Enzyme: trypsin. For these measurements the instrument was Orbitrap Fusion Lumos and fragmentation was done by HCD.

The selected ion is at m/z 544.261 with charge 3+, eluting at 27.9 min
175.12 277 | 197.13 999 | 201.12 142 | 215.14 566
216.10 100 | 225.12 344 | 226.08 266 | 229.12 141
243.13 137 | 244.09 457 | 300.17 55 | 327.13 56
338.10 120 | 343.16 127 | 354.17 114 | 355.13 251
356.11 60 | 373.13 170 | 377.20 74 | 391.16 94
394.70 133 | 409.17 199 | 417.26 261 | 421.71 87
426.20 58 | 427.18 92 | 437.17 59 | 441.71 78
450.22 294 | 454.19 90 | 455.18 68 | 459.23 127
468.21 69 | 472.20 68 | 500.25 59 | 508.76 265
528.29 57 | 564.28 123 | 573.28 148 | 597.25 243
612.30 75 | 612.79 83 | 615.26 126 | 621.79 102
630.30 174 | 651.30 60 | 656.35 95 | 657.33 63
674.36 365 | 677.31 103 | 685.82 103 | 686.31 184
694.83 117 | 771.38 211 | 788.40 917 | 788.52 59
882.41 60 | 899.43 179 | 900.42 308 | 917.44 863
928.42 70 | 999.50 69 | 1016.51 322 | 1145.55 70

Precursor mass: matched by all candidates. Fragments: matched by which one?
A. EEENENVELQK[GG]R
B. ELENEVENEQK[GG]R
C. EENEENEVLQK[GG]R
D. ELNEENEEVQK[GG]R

Candidate B: ELENEVENEQK[GG]R. Matches (b and y ions) = 2 for A, 15 for B, 3 for C and 9 for D.

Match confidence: 0.99
Labelled peaks: y5+ 788.40, y6+ 917.44, a2+ 215.14, int(EN) 244.09, y4+ 674.36, b2-H2O+ 225.12, y7+ 1016.51, y6-NH3+ 900.42, y6-H2O++ 450.22, y1+ 175.12, int(EN-H2O) 226.08, y7++ 508.76, y2+ 417.26, int(ENE-H2O) 355.13, b5-H2O+ 597.25, y5-NH3+ 771.38, y10-NH3++ 686.31, y6-H2O+ 899.43, y9++ 630.30, int(ENE) 373.13, y8++ 573.28, int(EV-CO) 201.12, int(EV) 229.12, b2+ 243.13, y5++ 394.70, int(NEV) 343.16, y6++ 459.23, b5+ 615.26, y8-H2O++ 564.28, y10++ 694.83, b3-H2O+ 354.17, y10-H2O++ 685.82, y9-NH3++ 621.79, int(EN-CO) 216.10, y4-H2O+ 656.35, y8+ 1145.55, b4-H2O+ 468.21, y7-NH3+ 999.50, int(ENEV) 472.20, y4-NH3+ 657.33, y7-NH3++ 500.25, y3-NH3+ 528.29